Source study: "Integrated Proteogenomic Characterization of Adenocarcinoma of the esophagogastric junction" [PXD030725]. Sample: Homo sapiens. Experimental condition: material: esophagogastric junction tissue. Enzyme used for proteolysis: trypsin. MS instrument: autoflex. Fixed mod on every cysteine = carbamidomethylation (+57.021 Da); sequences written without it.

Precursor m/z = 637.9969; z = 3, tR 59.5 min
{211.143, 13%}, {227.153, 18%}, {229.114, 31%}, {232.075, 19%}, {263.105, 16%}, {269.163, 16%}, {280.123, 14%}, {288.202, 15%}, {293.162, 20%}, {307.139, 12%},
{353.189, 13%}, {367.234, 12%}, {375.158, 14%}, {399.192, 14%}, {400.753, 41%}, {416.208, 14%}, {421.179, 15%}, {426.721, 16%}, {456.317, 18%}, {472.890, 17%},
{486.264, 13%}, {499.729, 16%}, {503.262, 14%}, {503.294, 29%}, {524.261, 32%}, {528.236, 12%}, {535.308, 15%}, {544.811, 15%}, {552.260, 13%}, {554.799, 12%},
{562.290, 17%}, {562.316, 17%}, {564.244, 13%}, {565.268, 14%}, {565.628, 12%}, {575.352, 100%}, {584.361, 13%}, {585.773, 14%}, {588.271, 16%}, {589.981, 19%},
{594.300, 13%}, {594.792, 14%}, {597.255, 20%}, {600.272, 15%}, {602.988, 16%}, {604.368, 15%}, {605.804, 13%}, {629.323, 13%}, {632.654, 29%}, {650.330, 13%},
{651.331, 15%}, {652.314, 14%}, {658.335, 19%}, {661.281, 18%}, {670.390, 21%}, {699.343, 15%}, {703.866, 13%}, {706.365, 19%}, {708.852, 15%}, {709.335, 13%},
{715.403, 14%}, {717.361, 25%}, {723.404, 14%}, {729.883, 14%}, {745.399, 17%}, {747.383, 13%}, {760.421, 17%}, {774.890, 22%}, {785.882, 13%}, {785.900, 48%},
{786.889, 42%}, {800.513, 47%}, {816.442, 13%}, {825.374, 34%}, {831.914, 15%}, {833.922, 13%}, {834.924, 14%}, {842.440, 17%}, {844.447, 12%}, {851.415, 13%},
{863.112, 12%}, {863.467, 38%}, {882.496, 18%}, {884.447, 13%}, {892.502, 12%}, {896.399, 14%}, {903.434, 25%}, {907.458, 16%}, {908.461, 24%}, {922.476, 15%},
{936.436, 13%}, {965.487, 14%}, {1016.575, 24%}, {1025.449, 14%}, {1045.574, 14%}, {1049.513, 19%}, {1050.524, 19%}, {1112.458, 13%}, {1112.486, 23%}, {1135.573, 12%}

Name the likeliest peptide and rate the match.
DLIHCWAESPKPIFAK (0.99)

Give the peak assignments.
229.114 b2, 400.753 y7²⁺, 524.261 y13³⁺, 535.308 y10-H2O²⁺, 575.352 y5, 597.255 IHCW internal, 708.852 b12-H2O²⁺, 709.335 b12-NH3²⁺, 717.361 y12²⁺, 785.900 y13²⁺, 800.513 y7, 825.374 b6, 833.922 y14-NH3²⁺, 842.440 y14²⁺, 896.399 b7, 1016.575 y9, 1025.449 b8, 1112.486 b9